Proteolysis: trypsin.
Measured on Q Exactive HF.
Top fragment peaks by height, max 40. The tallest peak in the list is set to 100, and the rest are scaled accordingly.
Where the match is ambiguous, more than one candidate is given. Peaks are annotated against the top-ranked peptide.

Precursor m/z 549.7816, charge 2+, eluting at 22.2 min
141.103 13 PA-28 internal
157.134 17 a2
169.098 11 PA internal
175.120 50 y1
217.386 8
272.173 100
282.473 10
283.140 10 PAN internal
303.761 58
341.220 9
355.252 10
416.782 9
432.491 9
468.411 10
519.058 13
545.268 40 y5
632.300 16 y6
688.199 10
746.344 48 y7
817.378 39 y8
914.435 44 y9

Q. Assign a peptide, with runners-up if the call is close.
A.
#1 ALPANSPGESR | secure, 99%

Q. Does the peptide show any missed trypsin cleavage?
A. Missed cleavages: none.